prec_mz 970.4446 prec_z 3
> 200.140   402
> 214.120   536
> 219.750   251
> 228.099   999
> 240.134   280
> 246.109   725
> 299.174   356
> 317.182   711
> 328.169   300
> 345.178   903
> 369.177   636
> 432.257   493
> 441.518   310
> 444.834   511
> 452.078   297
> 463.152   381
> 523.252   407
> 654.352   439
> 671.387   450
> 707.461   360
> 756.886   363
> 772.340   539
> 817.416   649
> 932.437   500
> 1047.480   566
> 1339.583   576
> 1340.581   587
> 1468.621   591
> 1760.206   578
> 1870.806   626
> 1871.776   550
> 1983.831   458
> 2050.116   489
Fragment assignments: 432.257: y3 +KER | 817.416: y7 | 932.437: y8 +D | 1047.480: y9 +D | 1339.583: y11 +YE | 1468.621: y12 +E | 246.109: b3 +STG | 345.178: b4 +V | 228.099: b3-H2O | 654.352: b7-NH3 | 317.182: a4 | 214.120: internal VN | 240.134: internal PAA | 369.177: internal PAAE | 1340.581: y11 13C
ID: STGVVNIPAAEC[+71.0371]LDEYEDDEAGQKER (prob. 90%)
Elemental formula: C120H189N33O49S
Precursor error: +3.0 ppm
Backbone bonds with an ion: 8 of 25
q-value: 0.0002
Taxon: Homo sapiens

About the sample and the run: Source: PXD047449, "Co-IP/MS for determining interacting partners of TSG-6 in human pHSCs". Material from Homo sapiens was analysed. Sample conditions: material: primary hepatic stellate cells; treatment: vehicle (PBS); time: 2 h; extract: anti-His tag co-immunoprecipitation. Protease: trypsin. For these measurements the instrument was Orbitrap Fusion and fragmentation was done by HCD.